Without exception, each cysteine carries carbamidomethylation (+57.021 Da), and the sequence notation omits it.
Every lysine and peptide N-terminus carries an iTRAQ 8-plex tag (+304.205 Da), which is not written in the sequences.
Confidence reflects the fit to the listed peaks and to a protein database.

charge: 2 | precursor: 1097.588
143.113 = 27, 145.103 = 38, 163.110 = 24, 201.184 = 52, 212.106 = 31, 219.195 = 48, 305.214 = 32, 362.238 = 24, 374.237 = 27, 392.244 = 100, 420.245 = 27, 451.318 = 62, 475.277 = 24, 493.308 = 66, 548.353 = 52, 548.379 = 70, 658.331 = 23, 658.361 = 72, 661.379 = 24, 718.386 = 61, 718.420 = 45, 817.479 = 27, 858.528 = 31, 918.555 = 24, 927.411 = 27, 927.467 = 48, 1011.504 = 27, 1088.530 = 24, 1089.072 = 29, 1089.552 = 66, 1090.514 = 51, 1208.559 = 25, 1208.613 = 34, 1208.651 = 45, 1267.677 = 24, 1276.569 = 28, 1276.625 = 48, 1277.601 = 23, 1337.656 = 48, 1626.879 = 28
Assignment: GAGLDVFENEPNVPK
Probability correct: 90%
Modifications: only the fixed ones
Molecular formula: C84[13C]14H156N24[15N]2O30
Share of listed intensity explained: 20%
Cleavages seen: 6 of 14
Annotation: 451.318 y1, 548.379 y2, 858.528 y5, 362.238 b1, 718.420 b5, 817.479 b6, 1089.072 parent-NH3++, 305.214 tag ion

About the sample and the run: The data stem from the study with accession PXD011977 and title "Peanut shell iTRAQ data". Organism of origin: Arachis hypogaea. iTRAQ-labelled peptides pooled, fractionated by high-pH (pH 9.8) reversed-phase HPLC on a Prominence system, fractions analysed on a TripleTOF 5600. Conditions of this sample: run type: fraction series; material: shell; extract: high-pH reversed-phase peptide fraction; itraq channels: mixed treatment conditions. Digest: trypsin. Mass spectrometer: TripleTOF 5600.